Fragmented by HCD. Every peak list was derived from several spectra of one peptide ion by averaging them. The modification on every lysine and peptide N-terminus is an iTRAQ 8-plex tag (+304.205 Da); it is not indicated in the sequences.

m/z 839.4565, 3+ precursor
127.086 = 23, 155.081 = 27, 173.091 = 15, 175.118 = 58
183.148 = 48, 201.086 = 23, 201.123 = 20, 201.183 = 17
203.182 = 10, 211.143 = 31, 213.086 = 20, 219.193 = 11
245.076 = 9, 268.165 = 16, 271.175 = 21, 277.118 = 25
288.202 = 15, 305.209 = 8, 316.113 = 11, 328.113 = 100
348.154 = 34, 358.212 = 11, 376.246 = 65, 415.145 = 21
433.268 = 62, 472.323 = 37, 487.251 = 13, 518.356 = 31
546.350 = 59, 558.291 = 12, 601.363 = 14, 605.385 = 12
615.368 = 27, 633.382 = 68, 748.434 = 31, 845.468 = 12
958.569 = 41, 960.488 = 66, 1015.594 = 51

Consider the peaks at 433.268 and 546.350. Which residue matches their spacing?
For a gap of 113.082, the match is leucine or isoleucine (L/I), with residue mass 113.084.

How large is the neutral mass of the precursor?
2515.348 Da, where the mass equals 3 times (m/z − 1.00728).

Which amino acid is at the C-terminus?
Residue: arginine (R).

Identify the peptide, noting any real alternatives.
AGLSPDDLAEDLGPLFEAIIR
Conf.: 0.99

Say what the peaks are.
175.118 -> y1 +R, 288.202 -> y2 +I, 472.323 -> y4 +AI, 601.363 -> y5 +E, 748.434 -> y6 +F, 958.569 -> y8 +PL, 1015.594 -> y9 +G, 376.246 -> b1 +A, 433.268 -> b2 +G, 546.350 -> b3 +L, 633.382 -> b4 +S, 845.468 -> b6 +PD, 960.488 -> b7 +D, 271.175 -> y2-NH3, 615.368 -> b4-H2O, 518.356 -> a3, 605.385 -> a4, 127.086 -> int. GP-CO, 155.081 -> int. GP, 173.091 -> int. AE-CO, 183.148 -> int. PL-CO, 201.086 -> int. AE, 201.123 -> int. LS, 211.143 -> int. PL, 213.086 -> int. PD, 245.076 -> int. ED, 268.165 -> int. LGP, 277.118 -> int. FE, 316.113 -> int. AED, 328.113 -> int. PDD, 348.154 -> int. FEA, 358.212 -> int. PLF, 415.145 -> int. SPDD, 487.251 -> int. PLFE, 558.291 -> int. PLFEA, 305.209 -> tag ion

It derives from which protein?
Putative elongation factor TypA-like SVR3, chloroplastic (SVR3, F4K410), residues 249 to 269.